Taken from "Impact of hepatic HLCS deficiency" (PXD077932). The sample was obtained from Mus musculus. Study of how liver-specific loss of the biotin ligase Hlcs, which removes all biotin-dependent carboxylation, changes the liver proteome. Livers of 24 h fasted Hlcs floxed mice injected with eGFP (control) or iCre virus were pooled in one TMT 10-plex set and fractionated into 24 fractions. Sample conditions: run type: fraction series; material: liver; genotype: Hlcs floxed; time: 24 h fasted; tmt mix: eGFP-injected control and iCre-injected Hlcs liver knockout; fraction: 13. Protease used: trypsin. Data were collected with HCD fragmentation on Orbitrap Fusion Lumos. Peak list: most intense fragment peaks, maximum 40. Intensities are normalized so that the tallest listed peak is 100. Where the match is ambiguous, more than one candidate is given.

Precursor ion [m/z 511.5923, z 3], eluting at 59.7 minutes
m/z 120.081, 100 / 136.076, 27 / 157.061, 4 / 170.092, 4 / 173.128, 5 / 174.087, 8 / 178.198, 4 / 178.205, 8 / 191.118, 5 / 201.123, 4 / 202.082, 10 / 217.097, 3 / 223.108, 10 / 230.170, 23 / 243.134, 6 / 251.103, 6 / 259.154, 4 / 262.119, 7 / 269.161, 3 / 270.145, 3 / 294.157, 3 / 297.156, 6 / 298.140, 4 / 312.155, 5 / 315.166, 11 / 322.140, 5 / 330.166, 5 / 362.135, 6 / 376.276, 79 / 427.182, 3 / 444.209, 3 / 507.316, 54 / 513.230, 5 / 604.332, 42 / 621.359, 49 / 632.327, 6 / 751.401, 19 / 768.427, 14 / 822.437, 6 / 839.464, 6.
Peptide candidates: {"NSLESYAFNMK(tmt)": 0.99}
Precursor error: +0.5 ppm | Bond coverage: 8 of 10 | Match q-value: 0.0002 | Protein: Heat shock cognate 71 kDa protein (Hspa8, P63017) | Location: 540-550 | Organism: Mus musculus | Order not shown by the fragments: N1-S2, S5-Y6
What each peak is: 376.276 [y1], 507.316 [y2], 621.359 [y3], 768.427 [y4], 839.464 [y5], 202.082 [b2], 315.166 [b3], 444.209 [b4], 604.332 [y3-NH3], 751.401 [y4-NH3], 822.437 [y5-NH3], 297.156 [b3-H2O], 298.140 [b3-NH3], 427.182 [b4-NH3], 513.230 [b5-H2O], 174.087 [a2], 173.128 [internal SL-CO], 201.123 [internal SL], 223.108 [internal SY-CO], 243.134 [internal LE], 251.103 [internal SY], 262.119 [internal FN], 312.155 [internal SLE-H2O], 322.140 [internal SYA], 330.166 [internal SLE], 120.081 [imm. F], 136.076 [imm. Y], 230.170 [cleaved tag]